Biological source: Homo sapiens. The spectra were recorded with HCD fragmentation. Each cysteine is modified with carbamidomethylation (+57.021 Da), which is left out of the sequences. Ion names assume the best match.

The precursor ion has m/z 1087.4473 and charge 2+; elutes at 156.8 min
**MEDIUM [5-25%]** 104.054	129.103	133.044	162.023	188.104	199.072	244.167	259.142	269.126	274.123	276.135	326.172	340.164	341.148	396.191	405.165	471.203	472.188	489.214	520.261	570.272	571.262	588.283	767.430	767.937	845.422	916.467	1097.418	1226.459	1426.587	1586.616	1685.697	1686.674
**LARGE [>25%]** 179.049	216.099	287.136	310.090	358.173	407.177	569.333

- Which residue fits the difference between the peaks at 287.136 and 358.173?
  Peak-to-peak difference 71.037; matches alanine (A), residue mass 71.037.

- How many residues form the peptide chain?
  The peptide has 18 residues.

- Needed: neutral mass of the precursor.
  Using (m/z − 1.00728) × 2, the mass is 2172.880 Da.

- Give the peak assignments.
  179.049	y1
310.090	y2
1097.418	y8
1226.459	y9
1426.587	y11
1586.616	y12
216.099	b2
287.136	b3
358.173	b4
489.214	b5
588.283	b6
405.165	y3-H2O
199.072	b2-NH3
269.126	b3-H2O
340.164	b4-H2O
341.148	b4-NH3
471.203	b5-H2O
472.188	b5-NH3
570.272	b6-H2O
571.262	b6-NH3
188.104	a2
259.142	a3
274.123	CL internal
104.054	imm. M
133.044	imm. C(cam)

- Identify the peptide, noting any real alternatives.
  NTAAMVCSLENRDECLMC - 0.99

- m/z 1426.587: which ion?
  The peak at m/z 1426.587 is the ion y11, which here means the last 11 residues (SLENRDECLMC), charge 1+.

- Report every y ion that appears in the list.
  y1, y2, y8, y9, y11 and y12.